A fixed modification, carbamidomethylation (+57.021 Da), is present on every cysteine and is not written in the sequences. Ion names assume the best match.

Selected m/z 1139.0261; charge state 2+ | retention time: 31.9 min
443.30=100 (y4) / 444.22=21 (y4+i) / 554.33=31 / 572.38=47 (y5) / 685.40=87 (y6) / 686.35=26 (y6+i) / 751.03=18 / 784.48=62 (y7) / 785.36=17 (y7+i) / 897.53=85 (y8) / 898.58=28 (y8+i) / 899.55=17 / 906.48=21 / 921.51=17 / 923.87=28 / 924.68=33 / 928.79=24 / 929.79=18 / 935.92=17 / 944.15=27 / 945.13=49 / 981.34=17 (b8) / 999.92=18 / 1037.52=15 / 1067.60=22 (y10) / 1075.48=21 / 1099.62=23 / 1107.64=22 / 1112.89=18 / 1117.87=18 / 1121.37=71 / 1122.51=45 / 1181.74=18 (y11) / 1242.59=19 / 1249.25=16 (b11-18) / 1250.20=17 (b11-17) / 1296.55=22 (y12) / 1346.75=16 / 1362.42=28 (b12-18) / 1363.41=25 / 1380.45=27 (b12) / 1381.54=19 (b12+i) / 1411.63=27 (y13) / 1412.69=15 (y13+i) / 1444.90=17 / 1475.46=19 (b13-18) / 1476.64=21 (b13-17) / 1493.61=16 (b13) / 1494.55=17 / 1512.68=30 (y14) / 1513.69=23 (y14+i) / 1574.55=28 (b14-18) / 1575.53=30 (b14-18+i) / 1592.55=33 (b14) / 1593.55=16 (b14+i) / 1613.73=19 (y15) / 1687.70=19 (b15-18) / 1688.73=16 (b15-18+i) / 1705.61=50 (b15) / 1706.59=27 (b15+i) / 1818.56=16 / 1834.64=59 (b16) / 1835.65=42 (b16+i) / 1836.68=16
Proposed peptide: EM[Oxidation]EEETTDDNGILVLEPAQK, 0.99
Modifications: oxidation on M2
Elemental formula: C94H153N23O40S
Error: +0.5 ppm
Intensity explained: 63%
Organism: Equus caballus

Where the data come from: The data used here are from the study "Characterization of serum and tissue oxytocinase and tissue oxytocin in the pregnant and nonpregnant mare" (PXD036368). The sample derives from Equus caballus. enzyme=trypsin. Instrument: Orbitrap Fusion. Fragments were measured at unit resolution, so match them within 0.5 m/z.